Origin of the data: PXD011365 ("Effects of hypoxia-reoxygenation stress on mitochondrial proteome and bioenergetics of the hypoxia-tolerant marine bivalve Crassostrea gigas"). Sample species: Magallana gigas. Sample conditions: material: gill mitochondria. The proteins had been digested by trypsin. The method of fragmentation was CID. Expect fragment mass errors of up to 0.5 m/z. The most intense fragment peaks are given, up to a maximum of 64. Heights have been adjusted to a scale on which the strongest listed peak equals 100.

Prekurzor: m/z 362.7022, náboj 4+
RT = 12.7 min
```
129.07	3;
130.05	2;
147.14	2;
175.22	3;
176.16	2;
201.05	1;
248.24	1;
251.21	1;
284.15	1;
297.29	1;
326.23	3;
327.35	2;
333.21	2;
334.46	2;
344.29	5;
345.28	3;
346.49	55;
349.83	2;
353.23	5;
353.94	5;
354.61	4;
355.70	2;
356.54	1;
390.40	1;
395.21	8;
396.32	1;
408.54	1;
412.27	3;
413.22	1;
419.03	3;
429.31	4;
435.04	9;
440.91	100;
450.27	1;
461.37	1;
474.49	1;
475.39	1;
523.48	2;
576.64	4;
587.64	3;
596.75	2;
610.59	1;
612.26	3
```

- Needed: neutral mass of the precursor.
  It comes to 1446.780 Da, via (m/z − 1.00728) × 4.

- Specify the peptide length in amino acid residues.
  It has 12 residues.

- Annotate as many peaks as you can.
  419.03 → y6++
346.49 → y8+++ +AE
576.64 → y9++ +D
440.91 → y11+++ +PA
412.27 → b4
612.26 → b6 +AE
129.07 → y1-H2O
395.21 → b4-NH3
396.32 → b4-NH3 M+1
413.22 → b4 M+1

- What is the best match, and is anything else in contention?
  {"KPADAEKYRLEK": 0.99}

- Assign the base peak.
  Peak m/z 440.91 -> y11+++: the last 11 residues (PADAEKYRLEK), charge 3+.

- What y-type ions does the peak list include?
  y6, y8, y9 and y11.

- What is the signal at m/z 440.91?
  The signal at m/z 440.91 is annotated y11+++: the last 11 residues (PADAEKYRLEK), charge 3+.